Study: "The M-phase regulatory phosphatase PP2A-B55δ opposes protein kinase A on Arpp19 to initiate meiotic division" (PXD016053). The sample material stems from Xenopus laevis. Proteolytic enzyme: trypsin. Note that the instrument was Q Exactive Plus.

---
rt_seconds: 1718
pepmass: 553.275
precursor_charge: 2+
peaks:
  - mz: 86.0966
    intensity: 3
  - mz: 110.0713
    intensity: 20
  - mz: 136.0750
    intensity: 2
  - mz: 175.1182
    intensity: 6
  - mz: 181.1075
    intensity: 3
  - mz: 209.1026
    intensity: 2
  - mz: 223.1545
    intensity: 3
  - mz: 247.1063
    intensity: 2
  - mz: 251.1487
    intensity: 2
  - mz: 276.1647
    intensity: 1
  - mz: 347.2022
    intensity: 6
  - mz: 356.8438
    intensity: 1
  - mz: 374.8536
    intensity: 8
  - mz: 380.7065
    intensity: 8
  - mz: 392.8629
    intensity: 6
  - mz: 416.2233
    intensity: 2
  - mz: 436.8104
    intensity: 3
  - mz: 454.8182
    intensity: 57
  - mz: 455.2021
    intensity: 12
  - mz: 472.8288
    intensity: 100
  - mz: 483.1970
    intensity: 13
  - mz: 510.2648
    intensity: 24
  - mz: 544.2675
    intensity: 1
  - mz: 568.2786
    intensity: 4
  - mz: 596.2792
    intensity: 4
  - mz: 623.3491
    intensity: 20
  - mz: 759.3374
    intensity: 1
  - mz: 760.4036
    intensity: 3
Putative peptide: [Gln->pyro-Glu]-QYAHIYATR (confidence 99%)
Modified residues: cyclisation to pyroglutamate on the N-terminus
Calculated monoisotopic mass: 1104.5352 Da
Matched intensity: 41%
Bonds covered: 7 of 8
Residues the ladder does not order: Q1-Y2
Annotated peaks: 86.0966 (Imm-L/I), 110.0713 (Imm-H), 136.0750 (Imm-Y), 175.1182 (y1), 247.1063 (a2), 276.1647 (y2), 347.2022 (y3), 380.7065 (y6(2+)), 416.2233 (y7(2+)), 455.2021 (a4), 483.1970 (b4), 510.2648 (y4), 544.2675 (p-H2O(2+)), 596.2792 (b5), 623.3491 (y5), 759.3374 (b6), 760.4036 (y6)